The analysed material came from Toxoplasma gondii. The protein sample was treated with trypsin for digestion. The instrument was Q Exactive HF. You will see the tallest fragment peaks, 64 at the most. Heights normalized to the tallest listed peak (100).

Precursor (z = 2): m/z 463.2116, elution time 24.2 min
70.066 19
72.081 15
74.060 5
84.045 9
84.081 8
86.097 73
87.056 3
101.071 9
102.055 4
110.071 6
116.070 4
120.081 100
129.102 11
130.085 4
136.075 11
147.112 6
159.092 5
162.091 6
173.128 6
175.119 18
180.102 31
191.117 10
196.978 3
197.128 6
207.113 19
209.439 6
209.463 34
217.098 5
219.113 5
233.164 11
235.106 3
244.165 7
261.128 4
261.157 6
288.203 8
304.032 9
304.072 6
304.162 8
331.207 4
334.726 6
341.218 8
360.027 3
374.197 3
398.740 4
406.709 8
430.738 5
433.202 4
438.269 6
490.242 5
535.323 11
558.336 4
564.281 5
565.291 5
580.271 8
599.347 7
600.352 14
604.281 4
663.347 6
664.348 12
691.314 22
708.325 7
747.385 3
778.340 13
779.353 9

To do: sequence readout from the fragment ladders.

The neutral mass calculated from the precursor m/z 463.2116 and charge 2+ is 924.409 Da.

The y ions, taken from the C-terminus, build up from water plus a proton (19.018):
y1 175.119: +156.101 = R
y2 304.162: +129.043 = E
y3 490.242: +186.080 = W
y4 604.281: +114.039 = N
y5 691.314: +87.033 = S
y6 778.340: +87.026 = S
Spacing between the final y ion and MH+: 147.08 = F

The peptide assignment is FSSNWER, for which the calculated mass is 924.409 Da.

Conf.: almost certain
Matched peaks:
- 84.045: imm. E-H2O
- 87.056: imm. N
- 102.055: imm. E
- 120.081: imm. F
- 159.092: imm. W
- 175.119: y(1)
- 207.113: a(2)
- 217.098: b(2)-H2O
- 235.106: b(2)
- 304.162: y(2)
- 490.242: y(3)
- 604.281: y(4)
- 691.314: y(5)
- 778.340: y(6)